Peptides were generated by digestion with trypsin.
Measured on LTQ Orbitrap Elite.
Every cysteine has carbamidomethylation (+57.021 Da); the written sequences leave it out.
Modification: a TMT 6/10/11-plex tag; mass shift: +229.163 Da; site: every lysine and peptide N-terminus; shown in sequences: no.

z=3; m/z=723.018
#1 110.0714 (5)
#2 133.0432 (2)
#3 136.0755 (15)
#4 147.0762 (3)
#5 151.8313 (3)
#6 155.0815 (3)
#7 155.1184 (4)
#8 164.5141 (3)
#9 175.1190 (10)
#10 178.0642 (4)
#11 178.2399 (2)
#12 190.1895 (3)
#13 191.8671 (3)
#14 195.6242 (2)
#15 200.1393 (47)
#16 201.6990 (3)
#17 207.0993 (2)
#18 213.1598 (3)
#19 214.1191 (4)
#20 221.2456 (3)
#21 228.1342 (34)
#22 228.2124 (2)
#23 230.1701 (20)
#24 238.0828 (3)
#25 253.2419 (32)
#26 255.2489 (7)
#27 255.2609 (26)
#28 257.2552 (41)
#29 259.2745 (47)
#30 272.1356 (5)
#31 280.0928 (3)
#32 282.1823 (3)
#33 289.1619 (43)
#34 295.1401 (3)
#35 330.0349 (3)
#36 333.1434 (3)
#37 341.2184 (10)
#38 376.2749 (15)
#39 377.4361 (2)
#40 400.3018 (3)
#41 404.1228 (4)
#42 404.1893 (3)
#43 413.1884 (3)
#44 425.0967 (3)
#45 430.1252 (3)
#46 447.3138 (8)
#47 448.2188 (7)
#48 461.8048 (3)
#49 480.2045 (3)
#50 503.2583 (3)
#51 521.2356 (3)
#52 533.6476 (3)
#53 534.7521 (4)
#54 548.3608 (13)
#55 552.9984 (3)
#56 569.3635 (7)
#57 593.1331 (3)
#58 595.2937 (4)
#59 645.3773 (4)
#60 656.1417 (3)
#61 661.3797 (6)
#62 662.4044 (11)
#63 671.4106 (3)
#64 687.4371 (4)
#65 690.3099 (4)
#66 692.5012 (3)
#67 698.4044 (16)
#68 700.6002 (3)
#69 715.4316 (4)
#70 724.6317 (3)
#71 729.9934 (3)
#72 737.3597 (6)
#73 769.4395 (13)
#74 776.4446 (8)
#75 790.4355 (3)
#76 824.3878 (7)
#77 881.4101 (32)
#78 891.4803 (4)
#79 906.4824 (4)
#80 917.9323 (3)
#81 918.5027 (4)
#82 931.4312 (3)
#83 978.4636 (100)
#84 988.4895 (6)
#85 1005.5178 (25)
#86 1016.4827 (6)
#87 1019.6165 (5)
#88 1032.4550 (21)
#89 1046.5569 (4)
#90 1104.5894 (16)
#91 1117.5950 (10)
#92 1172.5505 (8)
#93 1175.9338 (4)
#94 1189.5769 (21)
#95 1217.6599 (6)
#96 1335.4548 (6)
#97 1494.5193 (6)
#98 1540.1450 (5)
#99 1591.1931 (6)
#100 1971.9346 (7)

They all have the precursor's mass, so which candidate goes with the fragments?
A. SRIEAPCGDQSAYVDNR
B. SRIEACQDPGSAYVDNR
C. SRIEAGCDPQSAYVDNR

Pick B, SRIEACQDPGSAYVDNR. Matched b and y ions: 7 for A, 11 for B and 7 for C.

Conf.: 99%
Labelled peaks:
immonium C(cam) 133.0432
immonium Y 136.0755
y1 175.1190
intact tag 230.1701
y2-NH3 272.1356
y2 289.1619
internal CQD 404.1228
y3 404.1893
y4 503.2583
b3-NH3 569.3635
b8^2 595.2937
a4 687.4371
b4-NH3 698.4044
b4 715.4316
y6 737.3597
b5-NH3 769.4395
y7 824.3878
y8 881.4101
b15-NH3^2 931.4312
y9 978.4636
b8-NH3 1172.5505
b8 1189.5769